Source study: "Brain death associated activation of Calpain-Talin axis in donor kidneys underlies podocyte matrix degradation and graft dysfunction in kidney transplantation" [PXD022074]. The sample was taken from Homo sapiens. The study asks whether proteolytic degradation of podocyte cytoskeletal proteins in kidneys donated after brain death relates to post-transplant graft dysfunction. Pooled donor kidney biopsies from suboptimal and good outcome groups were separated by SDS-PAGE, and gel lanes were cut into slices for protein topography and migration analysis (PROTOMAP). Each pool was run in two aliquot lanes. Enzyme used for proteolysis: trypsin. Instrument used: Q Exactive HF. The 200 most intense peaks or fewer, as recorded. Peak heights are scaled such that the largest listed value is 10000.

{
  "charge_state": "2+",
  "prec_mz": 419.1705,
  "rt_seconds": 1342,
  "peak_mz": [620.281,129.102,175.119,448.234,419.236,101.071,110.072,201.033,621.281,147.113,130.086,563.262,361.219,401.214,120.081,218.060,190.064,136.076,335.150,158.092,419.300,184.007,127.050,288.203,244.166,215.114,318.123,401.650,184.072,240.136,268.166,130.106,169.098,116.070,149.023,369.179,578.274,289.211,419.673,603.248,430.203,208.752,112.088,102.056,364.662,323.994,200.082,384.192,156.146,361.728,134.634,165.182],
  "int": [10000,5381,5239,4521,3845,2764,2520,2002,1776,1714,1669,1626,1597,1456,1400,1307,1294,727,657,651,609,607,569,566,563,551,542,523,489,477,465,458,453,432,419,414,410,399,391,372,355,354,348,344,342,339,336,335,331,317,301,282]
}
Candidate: GC[+57.0215]GDLC[+57.0215]R
Match confidence: 99%
Modified residues: carbamidomethylation on C2 and carbamidomethylation on C6 | Monoisotopic mass: 836.3269 Da | Error: -0.5 ppm | Intensity explained: 42% | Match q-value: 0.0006 | From protein: Ribonuclease inhibitor (RNH1, P13489) | Organism: Homo sapiens | Measured neutral mass: 836.326 Da | Order not fixed by the main ion series: G1-C2
Fragment annotation:
112.088 immonium R-NH3
158.092 y1-NH3
175.119 y1
190.064 a2
218.060 b2
318.123 y2-NH3
335.150 y2
448.234 y3
563.262 y4
620.281 y5
621.281 y5 isotope